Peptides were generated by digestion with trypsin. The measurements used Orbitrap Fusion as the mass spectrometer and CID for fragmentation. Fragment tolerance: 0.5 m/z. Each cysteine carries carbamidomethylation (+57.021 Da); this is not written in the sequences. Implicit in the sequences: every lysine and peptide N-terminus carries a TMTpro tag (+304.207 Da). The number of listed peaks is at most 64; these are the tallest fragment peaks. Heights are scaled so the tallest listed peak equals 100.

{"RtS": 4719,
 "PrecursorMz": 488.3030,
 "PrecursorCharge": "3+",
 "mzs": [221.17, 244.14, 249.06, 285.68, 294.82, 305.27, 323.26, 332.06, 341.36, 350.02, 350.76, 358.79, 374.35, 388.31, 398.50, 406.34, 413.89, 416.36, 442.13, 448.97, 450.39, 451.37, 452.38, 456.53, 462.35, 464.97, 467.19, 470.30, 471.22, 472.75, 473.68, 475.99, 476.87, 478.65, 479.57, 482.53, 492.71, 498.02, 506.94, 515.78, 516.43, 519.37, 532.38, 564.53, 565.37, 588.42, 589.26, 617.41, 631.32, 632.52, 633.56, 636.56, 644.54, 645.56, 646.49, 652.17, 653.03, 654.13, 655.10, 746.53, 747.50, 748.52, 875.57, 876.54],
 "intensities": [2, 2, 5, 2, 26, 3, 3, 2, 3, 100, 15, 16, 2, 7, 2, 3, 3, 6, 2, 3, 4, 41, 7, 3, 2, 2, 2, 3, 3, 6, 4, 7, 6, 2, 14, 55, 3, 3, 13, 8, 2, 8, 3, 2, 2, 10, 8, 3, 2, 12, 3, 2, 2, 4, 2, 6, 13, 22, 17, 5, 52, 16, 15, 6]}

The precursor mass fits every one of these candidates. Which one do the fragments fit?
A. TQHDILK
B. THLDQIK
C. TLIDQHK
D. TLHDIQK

Choice C, TLIDQHK.

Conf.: very high, 99%
Peak annotations:
m/z 294.82: y2++
m/z 358.79: y3++
m/z 406.34: b1
m/z 416.36: y4++
m/z 451.37: y1
m/z 452.38: y1 M+1
m/z 482.53: parent-H2O+++
m/z 506.94: b6++
m/z 519.37: b2
m/z 588.42: y2
m/z 632.52: b3
m/z 633.56: b3 M+1
m/z 747.50: b4
m/z 748.52: b4 M+1
m/z 875.57: b5
m/z 876.54: b5 M+1